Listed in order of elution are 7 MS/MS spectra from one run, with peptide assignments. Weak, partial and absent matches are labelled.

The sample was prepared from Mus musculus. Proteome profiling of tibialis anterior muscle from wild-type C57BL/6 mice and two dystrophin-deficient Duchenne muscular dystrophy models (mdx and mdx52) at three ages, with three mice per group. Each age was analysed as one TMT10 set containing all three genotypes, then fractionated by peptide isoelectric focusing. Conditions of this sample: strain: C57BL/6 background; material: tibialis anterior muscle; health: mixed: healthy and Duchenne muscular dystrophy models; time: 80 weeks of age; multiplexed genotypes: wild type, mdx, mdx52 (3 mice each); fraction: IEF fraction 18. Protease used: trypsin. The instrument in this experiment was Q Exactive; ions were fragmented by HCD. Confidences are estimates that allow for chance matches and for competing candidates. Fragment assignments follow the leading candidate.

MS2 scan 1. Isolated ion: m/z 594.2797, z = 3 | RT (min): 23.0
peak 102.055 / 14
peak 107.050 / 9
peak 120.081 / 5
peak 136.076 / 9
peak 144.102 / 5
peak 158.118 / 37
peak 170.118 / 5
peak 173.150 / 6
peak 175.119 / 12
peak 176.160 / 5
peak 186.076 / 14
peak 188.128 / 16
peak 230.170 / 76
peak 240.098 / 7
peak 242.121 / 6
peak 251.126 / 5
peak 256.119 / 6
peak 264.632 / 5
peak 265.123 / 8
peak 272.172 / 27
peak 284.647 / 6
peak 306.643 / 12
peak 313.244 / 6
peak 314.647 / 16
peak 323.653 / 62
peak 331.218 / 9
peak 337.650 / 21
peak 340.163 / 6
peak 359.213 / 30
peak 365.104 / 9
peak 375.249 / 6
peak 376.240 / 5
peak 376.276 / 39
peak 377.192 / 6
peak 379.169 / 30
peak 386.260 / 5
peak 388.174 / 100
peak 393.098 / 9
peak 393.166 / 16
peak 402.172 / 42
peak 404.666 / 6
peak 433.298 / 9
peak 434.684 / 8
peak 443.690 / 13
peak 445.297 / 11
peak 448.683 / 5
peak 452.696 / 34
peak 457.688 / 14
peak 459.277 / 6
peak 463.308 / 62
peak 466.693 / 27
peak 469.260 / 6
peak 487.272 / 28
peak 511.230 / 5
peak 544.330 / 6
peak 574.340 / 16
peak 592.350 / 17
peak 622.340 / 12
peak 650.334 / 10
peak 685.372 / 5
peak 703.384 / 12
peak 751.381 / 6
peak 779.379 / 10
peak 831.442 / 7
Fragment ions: nothing assigned
Call: no peptide assigned

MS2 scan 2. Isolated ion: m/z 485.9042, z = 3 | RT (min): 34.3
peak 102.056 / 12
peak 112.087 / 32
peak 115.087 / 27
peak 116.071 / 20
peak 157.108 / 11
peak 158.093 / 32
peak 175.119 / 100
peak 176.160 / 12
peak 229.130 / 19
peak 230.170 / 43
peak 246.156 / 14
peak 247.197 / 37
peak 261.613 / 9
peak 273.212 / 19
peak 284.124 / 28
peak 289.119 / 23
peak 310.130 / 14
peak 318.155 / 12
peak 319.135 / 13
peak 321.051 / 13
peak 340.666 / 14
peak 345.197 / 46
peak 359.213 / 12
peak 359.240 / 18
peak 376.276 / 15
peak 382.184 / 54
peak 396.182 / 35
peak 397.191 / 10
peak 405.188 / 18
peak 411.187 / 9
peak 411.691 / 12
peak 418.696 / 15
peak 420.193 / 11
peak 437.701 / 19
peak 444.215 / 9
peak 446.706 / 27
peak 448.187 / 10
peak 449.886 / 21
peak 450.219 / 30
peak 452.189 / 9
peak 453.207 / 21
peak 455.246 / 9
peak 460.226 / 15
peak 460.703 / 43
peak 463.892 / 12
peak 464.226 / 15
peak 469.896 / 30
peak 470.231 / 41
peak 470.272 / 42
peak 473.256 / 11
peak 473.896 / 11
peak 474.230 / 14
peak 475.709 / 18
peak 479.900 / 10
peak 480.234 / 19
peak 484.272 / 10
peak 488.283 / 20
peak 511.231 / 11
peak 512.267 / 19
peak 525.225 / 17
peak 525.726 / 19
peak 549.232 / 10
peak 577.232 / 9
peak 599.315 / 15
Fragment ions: {"imm(E)": 102.056, "imm(R-17)": 112.087, "y1-18": 157.108, "y1-17": 158.093, "y1": 175.119, "y2-17": 229.130, "cleaved tag": 230.170, "y2": 246.156, "y5-18(2+)": 319.135, "b1": 345.197, "y3": 359.240, "b2-18": 455.246, "b2": 473.256, "p-18(3+)": 479.900}
Call: (tmt)-DQSLQEELAR and a calcium ion in place of two protons (+37.947 Da), position not fixed by the fragments (highly likely)

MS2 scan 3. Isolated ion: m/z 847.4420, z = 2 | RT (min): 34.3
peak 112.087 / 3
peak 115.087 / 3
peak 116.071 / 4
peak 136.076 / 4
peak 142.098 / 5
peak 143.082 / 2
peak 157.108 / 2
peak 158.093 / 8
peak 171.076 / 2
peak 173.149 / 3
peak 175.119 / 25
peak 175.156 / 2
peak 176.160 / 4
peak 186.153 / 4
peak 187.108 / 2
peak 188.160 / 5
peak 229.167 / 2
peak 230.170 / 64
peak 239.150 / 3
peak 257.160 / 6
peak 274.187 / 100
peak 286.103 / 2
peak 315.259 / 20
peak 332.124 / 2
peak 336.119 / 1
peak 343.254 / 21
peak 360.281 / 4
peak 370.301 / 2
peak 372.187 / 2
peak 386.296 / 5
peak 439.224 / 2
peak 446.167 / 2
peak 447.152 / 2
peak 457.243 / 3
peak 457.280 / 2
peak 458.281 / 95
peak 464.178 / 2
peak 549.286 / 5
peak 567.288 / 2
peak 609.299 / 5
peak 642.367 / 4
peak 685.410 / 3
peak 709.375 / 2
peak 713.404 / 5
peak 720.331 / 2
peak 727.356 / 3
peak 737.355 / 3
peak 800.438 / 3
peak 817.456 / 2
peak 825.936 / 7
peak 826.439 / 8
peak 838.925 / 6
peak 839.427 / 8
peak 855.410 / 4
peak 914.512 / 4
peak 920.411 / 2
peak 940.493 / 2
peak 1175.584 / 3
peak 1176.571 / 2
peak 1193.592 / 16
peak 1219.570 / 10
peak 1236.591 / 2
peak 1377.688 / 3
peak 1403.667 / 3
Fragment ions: {"imm(R-17)": 112.087, "imm(Y)": 136.076, "y1-18": 157.108, "y1-17": 158.093, "y1": 175.119, "cleaved tag": 230.170, "y2-17": 257.160, "y2": 274.187, "a1": 315.259, "int. GYD": 336.119, "b1": 343.254, "y3-17": 372.187, "b2": 458.281, "y5": 609.299, "b4": 642.367, "a5": 685.410, "b5": 713.404, "y6-18": 720.331, "b6": 800.438, "p-17(2+)": 838.925, "p-17(2+) iso1": 839.427, "y11-17": 1219.570, "y11": 1236.591, "b11-17": 1403.667}
Call: (tmt)-IDPSASRQ(deam)GYDVR (highly likely)

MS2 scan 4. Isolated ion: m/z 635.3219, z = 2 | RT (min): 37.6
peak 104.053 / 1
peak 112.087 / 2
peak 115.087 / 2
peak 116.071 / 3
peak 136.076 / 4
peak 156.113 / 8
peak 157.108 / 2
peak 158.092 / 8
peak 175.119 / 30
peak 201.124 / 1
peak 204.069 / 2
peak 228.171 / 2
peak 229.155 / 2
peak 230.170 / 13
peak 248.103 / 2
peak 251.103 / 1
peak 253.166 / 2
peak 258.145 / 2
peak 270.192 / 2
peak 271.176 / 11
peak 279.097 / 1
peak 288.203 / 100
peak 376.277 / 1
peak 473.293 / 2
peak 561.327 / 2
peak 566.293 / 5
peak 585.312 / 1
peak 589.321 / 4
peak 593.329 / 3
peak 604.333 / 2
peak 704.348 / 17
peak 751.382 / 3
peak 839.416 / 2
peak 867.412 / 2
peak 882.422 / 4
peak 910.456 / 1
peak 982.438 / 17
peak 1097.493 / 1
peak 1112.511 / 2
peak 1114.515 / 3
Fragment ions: {"imm(M)": 104.053, "imm(R-17)": 112.087, "imm(Y)": 136.076, "y1-18": 157.108, "y1-17": 158.092, "y1": 175.119, "cleaved tag": 230.170, "int. DY-28": 251.103, "y2-18": 270.192, "y2-17": 271.176, "int. DY": 279.097, "y2": 288.203, "a2": 561.327, "y4": 566.293, "b2": 589.321, "b3": 704.348, "a4": 839.416, "b4": 867.412, "b5": 982.438}
Call: (tmt)-MK(succ)DYDLR (highly likely)

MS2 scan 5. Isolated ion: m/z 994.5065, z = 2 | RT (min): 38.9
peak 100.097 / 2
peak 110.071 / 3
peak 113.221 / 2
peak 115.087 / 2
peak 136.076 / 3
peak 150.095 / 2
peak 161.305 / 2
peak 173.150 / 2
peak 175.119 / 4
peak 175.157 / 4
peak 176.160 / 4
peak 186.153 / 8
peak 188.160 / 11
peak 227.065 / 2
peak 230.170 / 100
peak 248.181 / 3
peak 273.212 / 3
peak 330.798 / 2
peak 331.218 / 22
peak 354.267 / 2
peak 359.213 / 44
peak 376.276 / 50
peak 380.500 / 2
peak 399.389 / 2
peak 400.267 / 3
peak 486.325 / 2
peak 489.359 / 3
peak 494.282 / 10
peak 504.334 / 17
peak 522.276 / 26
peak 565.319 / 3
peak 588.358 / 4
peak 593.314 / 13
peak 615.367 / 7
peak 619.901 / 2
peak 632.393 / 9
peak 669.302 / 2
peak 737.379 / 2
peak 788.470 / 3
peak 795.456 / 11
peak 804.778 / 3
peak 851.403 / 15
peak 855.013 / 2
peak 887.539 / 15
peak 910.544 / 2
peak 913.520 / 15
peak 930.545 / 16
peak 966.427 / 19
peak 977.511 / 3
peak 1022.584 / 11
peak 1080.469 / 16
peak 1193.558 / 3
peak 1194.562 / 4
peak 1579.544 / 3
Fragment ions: {"imm(Y)": 136.076, "cleaved tag": 230.170, "a1": 331.218, "b1": 359.213, "y1": 376.276, "y2-18": 486.325, "a2": 494.282, "y2": 504.334, "b2": 522.276, "a3": 565.319, "b3": 593.314, "y3-17": 615.367, "y3": 632.393, "y4": 795.456, "b5": 851.403, "b6": 966.427, "y6": 1022.584, "b7": 1080.469, "b8": 1193.558, "b8 iso1": 1194.562}
Call: (tmt)-EYAE(me)DDNIYQQK(tmt) (more likely than not); else (tmt)-EYAED(me)DNIYQQK(tmt) (less likely)
The site of the modification is ambiguous.

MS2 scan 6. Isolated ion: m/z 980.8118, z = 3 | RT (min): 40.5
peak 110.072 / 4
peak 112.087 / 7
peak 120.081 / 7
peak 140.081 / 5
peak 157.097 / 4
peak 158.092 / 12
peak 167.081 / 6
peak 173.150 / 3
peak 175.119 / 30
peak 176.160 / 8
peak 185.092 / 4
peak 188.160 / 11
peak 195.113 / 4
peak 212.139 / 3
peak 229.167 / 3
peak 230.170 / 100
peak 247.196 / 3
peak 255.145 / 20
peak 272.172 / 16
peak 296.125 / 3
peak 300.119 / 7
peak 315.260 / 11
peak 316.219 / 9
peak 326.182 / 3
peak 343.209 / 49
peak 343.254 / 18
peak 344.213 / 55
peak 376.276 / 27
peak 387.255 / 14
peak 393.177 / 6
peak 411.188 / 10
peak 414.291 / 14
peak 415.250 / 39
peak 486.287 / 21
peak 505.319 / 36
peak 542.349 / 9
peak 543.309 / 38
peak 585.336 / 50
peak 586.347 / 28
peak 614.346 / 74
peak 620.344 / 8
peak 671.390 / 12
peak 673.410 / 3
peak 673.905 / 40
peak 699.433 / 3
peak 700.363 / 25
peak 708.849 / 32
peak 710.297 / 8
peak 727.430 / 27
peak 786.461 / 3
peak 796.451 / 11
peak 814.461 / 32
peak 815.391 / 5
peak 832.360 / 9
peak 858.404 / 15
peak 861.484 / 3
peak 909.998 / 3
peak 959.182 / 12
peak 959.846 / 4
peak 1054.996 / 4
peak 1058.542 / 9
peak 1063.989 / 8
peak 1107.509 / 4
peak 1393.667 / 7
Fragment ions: nothing assigned
Call: no confident match

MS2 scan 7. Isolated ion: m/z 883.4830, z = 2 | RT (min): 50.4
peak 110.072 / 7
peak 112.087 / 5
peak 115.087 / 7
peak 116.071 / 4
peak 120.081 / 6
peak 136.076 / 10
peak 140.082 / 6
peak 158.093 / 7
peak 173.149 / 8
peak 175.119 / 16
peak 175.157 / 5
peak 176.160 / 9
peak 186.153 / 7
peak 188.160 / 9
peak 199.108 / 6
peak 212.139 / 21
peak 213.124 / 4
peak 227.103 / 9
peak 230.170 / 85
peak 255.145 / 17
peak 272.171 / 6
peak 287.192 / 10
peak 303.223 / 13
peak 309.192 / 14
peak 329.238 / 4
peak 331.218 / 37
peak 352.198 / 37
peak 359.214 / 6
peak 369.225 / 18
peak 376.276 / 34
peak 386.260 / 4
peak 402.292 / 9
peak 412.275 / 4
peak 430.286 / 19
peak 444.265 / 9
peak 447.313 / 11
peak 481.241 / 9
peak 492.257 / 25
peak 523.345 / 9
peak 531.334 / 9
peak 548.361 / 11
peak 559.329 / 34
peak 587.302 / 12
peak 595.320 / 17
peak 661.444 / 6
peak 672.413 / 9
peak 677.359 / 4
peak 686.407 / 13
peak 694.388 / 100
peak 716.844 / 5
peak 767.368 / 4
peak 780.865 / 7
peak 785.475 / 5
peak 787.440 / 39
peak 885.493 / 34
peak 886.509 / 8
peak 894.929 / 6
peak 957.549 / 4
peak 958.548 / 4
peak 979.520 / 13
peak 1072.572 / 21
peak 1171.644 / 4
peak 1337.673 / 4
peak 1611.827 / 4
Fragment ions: nothing assigned
Call: no confident match